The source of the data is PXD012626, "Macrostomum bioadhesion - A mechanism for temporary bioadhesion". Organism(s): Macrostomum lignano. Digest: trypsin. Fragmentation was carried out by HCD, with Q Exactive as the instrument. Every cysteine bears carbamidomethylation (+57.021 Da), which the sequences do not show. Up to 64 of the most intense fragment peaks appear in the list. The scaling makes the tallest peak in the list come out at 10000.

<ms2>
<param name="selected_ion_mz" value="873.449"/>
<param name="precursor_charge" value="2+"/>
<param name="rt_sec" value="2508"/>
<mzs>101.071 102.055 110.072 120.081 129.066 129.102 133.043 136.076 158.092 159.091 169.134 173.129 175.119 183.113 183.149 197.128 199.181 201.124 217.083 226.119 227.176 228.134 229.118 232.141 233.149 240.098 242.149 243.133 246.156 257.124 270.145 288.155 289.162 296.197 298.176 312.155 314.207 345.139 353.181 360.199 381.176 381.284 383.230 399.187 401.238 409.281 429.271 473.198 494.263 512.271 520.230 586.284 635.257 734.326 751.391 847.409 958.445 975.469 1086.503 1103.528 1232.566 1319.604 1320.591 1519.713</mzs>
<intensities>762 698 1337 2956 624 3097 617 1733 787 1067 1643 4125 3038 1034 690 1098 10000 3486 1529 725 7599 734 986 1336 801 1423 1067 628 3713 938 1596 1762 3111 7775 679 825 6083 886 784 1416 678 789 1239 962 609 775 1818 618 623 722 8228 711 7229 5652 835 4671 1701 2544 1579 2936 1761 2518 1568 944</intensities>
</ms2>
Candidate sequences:
1. LLSLSEQQLVDCAGGR 99%
PTMs: only the fixed ones | Molecular formula: C72H124N22O26S | Calculated mass: 1744.8778 Da | Bonds covered: 14 of 15 | Precursor neutral mass: 1744.883 Da
Interpreted peaks: a2+ at 199.18 | y5+ at 520.23 | b3-H2O+ at 296.20 | b2+ at 227.18 | y6+ at 635.26 | b3+ at 314.21 | y7+ at 734.33 | y8+ at 847.41 | internal LS-CO at 173.13 | internal LS at 201.12 | y3+ at 289.16 | y1+ at 175.12 | y10+ at 1103.53 | y9+ at 975.47 | y12+ at 1319.60 | internal SLS at 288.16 | y11+ at 1232.57 | y9-NH3+ at 958.45 | internal SLS-H2O at 270.15 | y10-NH3+ at 1086.50 | internal SE at 217.08 | y4+ at 360.20 | y2+ at 232.14 | internal QL at 242.15 | internal LS-H2O at 183.11 | y14+ at 1519.71 | internal QQ at 257.12 | internal SEQ at 345.14 | y1-NH3+ at 158.09 | b4-H2O+ at 409.28 | Imm-Q at 101.07 | Imm-E at 102.06 | internal AG at 129.07 | internal SEQQ at 473.20 | Imm-C(cam) at 133.04 | internal LSLS at 401.24